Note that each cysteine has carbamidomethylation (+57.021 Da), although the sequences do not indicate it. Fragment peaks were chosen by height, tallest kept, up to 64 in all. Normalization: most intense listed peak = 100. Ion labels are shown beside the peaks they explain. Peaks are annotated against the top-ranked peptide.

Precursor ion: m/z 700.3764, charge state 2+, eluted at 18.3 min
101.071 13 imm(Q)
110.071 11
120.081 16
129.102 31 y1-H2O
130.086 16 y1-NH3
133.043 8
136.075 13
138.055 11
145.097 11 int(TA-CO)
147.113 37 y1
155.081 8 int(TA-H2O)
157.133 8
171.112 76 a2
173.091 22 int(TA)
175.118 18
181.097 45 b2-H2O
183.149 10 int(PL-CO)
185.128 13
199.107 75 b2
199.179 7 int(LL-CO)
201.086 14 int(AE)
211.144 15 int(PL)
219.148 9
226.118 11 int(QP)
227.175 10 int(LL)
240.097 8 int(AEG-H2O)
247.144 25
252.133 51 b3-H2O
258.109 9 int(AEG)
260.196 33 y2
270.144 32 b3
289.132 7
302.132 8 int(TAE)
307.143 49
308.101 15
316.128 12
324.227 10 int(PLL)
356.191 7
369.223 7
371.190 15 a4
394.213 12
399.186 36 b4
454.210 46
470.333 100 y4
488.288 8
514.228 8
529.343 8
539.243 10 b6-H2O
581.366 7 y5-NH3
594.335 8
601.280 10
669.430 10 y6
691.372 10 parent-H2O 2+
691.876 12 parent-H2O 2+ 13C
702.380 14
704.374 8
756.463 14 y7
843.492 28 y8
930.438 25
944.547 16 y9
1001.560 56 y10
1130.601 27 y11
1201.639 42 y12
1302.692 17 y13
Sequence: PTAEGTSSAQPLLK [99%]
PTMs: none; Elemental formula: C60H102N16O22; Error: +2.0 ppm; Intensity explained: 72%; Cleavages seen: 11 of 13; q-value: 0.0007; Residues whose order the peaks leave open: A9-Q10, P11-L12

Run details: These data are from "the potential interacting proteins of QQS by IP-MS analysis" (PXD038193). The sample was sourced from Arabidopsis thaliana. Sample details: material: anthers; time: flower stage 12-15; genotype: QQS overexpression (35S:QQS-Flag); extract: anti-FLAG immunoprecipitation. Peptides were produced with trypsin as the protease. MS/MS on LTQ, fragmentation by HCD.